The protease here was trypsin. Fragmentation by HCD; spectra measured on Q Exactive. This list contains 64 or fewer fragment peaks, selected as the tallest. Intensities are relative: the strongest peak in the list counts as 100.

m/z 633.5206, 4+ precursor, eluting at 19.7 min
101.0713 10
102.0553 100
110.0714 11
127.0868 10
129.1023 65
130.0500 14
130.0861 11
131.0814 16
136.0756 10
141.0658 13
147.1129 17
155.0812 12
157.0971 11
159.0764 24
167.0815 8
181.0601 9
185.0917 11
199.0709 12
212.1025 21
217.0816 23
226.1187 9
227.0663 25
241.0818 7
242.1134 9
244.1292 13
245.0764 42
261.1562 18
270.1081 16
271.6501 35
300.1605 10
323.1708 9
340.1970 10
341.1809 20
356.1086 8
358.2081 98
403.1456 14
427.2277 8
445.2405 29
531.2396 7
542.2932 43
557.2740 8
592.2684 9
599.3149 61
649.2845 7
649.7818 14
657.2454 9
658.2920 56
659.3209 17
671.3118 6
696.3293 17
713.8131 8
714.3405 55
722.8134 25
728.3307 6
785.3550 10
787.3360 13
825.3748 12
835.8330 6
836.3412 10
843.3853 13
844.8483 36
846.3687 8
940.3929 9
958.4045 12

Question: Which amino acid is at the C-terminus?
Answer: Lysine, symbol K.

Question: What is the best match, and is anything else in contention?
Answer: ASEDKKPSENNDEEDEDGPSPNK
ID confidence: 0.99
Not ruled out: -

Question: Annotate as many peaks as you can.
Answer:
ion	m/z
immonium E	102.06
int(GP-CO)	127.09
y1-H2O+	129.10
y1-NH3+	130.09
y2++	131.08
b2-H2O+	141.07
y1+	147.11
int(GP)	155.08
int(PS-CO)	157.10
b2+	159.08
int(PS-H2O)	167.08
int(PS)	185.09
int(SE-H2O)	199.07
int(PN)	212.10
int(SE)	217.08
int(ED-H2O)	227.07
int(GPS)	242.11
y2-NH3+	244.13
int(ED)	245.08
y2+	261.16
b3-H2O+	270.11
y5++	271.65
y6++	300.16
y3-H2O+	340.20
y3-NH3+	341.18
y3+	358.21
b4+	403.15
y4-H2O+	427.23
y4+	445.24
b5+	531.24
y5+	542.29
b11-NH3++	592.27
y6+	599.31
b12-H2O++	649.28
b12-NH3++	649.78
int(PSENND)	657.25
b12++	658.29
y7-H2O+	696.33
b13-H2O++	713.81
y7+	714.34
b13++	722.81
b14++	787.34
y8-H2O+	825.37
b15-NH3++	836.34
y8+	843.39
b15++	844.85
y9-H2O+	940.39
y9+	958.40

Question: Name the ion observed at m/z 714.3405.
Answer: m/z 714.3405 is y7+: the last 7 residues (DGPSPNK), charge 1+.

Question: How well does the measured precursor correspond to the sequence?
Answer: Referenced to the computed m/z of 633.5218, the error is -1.8 ppm.